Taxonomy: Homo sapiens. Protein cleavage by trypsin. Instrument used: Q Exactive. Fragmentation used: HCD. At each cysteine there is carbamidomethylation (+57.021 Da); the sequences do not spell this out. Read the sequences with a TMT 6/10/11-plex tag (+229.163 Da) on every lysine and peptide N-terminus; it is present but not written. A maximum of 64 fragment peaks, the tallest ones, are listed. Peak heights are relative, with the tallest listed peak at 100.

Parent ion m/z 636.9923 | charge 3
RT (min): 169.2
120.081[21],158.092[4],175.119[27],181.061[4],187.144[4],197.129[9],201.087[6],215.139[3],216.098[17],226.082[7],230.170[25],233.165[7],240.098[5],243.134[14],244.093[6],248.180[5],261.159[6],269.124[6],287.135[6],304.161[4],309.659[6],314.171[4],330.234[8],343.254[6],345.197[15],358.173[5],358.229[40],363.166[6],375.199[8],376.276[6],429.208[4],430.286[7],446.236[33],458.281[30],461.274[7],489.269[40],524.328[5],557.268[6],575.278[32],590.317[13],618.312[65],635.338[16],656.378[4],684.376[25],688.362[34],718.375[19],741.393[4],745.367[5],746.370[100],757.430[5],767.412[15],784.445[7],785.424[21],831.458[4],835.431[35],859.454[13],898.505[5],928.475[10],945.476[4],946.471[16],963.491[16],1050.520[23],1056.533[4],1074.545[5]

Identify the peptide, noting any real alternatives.
QMEQISQFLQ(deam)AAER, 99%

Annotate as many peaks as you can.
imm. F (120.081), y1-NH3+ (158.092), y1+ (175.119), int. Q(deam)A (201.087), int. LQ(deam)-CO (215.139), int. SQ (216.098), intact tag (230.170), int. FL-CO (233.165), int. LQ(deam) (243.134), int. FL (261.159), y2-NH3+ (287.135), y2+ (304.161), int. LQ(deam)A (314.171), a1+ (330.234), y3-NH3+ (358.173), b1+ (358.229), int. SQF (363.166), y3+ (375.199), y4-NH3+ (429.208), y4+ (446.236), a2+ (461.274), b2+ (489.269), y5-H2O+ (557.268), y5+ (575.278), a3+ (590.317), b3+ (618.312), y6+ (688.362), a4+ (718.375), b4+ (746.370), a5+ (831.458), y7+ (835.431), b5+ (859.454), b6-H2O+ (928.475), y8-H2O+ (945.476), y8+ (963.491), y9+ (1050.520), b7-H2O+ (1056.533), b7+ (1074.545)

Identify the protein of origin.
Transgelin-2 (TAGLN2, P37802), residues 89 to 102.